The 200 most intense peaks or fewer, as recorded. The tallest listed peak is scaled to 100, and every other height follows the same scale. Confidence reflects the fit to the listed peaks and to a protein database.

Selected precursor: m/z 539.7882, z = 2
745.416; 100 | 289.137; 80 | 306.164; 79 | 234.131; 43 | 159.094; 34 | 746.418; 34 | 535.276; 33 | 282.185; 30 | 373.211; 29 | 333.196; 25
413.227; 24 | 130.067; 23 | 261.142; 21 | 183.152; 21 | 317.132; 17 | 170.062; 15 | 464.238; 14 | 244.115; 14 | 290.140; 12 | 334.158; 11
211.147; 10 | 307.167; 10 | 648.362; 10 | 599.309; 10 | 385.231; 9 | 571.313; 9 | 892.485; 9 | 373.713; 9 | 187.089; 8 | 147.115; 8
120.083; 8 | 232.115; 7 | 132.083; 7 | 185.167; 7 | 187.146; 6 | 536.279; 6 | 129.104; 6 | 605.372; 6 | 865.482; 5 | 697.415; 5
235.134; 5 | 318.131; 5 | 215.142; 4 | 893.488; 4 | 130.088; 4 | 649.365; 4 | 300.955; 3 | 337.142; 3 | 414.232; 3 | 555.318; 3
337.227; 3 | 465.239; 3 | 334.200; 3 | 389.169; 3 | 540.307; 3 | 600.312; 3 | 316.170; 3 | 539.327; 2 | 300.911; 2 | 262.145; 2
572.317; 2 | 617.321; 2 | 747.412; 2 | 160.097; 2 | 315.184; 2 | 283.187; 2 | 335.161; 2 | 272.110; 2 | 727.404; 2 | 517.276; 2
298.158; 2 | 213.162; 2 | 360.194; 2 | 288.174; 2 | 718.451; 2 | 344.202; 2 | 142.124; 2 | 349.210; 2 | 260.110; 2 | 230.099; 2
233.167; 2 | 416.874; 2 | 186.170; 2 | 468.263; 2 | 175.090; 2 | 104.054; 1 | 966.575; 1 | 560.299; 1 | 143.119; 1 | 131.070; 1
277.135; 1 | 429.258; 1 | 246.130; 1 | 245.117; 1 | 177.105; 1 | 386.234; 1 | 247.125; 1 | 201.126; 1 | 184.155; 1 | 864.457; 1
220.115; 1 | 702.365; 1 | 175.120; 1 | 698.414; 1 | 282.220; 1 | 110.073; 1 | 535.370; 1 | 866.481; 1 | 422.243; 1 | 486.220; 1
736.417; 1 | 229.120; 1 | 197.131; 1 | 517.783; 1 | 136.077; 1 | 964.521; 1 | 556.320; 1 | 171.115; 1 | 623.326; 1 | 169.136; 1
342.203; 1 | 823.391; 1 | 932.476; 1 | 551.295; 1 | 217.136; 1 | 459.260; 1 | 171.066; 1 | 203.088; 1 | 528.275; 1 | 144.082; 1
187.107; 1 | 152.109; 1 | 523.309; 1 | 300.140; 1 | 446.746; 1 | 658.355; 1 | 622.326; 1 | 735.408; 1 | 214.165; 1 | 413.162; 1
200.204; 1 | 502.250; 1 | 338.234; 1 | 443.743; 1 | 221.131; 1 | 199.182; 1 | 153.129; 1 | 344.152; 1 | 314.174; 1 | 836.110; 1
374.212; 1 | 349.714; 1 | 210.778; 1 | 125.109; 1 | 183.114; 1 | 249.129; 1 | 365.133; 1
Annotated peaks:
| m/z | ion |
|---|---|
| 147.115 | y1 |
| 333.196 | y2 |
| 464.238 | y3 |
| 535.276 | y4 |
| 648.362 | y5 |
| 745.416 | y6 |
| 373.211 | y6^2+ |
| 892.485 | y7 |
| 446.746 | y7^2+ |
| 334.158 | b2 |
| 129.104 | y1-18 |
| 130.088 | y1-17 |
| 315.184 | y2-18 |
| 316.170 | y2-17 |
| 306.164 | a2 |
| 183.152 | internal-PI-28 |
| 203.088 | internal-AM |
| 211.147 | internal-PI |
| 282.185 | internal-PIA |
| 318.131 | internal-MW |
| 389.169 | internal-AMW |
| 413.227 | internal-PIAM |
| 429.258 | internal-FPIA |
| 599.309 | internal-PIAMW |
| 104.054 | imm(M) |
| 120.083 | imm(F) |
| 159.094 | imm(W) |
| 160.097 | imm(W) isotope |
| 184.155 | internal-PI-28 isotope |
| 283.187 | internal-PIA isotope |
| 307.167 | a2 isotope |
| 334.200 | y2 isotope |
| 335.161 | b2 isotope |
| 373.713 | y6^2+ isotope |
| 374.212 | y6^2+ 2nd isotope |
| 414.232 | internal-PIAM isotope |
| 465.239 | y3 isotope |
| 536.279 | y4 isotope |
| 600.312 | internal-PIAMW isotope |
| 649.365 | y5 isotope |
| 746.418 | y6 isotope |
| 893.488 | y7 isotope |
Proposed peptide: WFPIAMWK
Confidence in the match: 99%
Other contenders: none close
Mods: none
Calculated monoisotopic mass: 1077.5470 Da
Error: +13.8 ppm
Cleavages seen: 7 of 7
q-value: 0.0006
Stretches of unproven order: none

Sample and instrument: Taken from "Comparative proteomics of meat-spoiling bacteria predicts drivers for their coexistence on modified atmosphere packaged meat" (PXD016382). Sample details: material: bacterial cells; medium: meat simulation medium; time: exponential growth phase. Digest: trypsin. Fragment spectra were generated by HCD and measured on Q Exactive HF-X.